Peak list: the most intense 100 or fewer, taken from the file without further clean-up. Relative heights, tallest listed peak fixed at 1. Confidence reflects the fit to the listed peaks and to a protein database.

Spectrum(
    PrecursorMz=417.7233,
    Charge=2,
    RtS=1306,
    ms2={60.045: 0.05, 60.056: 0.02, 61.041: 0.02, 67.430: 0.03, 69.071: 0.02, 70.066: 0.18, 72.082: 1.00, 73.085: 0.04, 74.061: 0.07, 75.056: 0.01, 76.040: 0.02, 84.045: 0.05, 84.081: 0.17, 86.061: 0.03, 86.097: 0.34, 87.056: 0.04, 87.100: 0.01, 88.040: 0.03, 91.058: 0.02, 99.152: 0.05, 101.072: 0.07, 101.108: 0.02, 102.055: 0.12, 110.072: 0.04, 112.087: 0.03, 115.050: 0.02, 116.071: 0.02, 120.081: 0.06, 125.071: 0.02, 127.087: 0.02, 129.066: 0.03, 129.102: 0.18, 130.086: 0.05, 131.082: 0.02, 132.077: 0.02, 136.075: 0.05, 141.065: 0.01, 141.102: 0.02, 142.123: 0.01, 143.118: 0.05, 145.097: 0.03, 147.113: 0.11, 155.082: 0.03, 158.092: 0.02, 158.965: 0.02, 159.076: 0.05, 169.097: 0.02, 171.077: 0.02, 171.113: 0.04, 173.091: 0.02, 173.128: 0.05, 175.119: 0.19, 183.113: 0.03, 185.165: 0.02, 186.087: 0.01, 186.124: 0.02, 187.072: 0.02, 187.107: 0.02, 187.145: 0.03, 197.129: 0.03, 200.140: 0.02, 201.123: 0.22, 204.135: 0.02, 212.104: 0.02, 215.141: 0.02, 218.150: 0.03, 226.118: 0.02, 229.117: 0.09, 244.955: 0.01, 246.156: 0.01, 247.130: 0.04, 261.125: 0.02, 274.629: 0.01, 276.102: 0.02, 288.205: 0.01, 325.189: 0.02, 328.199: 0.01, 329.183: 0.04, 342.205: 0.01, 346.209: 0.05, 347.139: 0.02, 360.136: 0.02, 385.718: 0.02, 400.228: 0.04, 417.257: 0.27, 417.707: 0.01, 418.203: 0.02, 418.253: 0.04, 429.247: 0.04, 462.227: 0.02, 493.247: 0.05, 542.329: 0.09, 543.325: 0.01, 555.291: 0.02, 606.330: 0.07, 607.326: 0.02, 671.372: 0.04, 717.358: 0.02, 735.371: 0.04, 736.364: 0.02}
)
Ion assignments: y1 (147.11), y2 (218.15), y3 (346.21), y4 (493.25), y4^2+ (247.13), y5 (606.33), y6 (735.37), b2 (229.12), b3 (342.21), y1-H2O (129.10), y1-NH3 (130.09), y2-H2O (200.14), y3-H2O (328.20), y3-NH3 (329.18), y4-CH4SO (429.25), y5-CH4SO (542.33), y6-CH4SO (671.37), y6-H2O (717.36), a2 (201.12), internal LM(+15.99) (261.13), internal M(+15.99)Q (276.10), internal M(+15.99)QA (347.14), immonium V (72.08), immonium E-H2O (84.05), immonium K-NH3 (84.08), immonium L/I (86.10), immonium Q (101.07), immonium K (101.11), immonium E (102.06), immonium V M+1 (73.09), immonium L/I M+1 (87.10)
Interpretation: VELM(+15.99)QAK
Probability correct: 0.99
Modifications: oxidation on M4
Formula: C35H63N9O12S
Theoretical neutral mass: 833.4317 Da
Error: +0.4 ppm
Matched intensity: 57%
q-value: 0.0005
Residues the ladder does not order: none

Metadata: Digestion of the proteins employed trypsin. Fragmentation | HCD.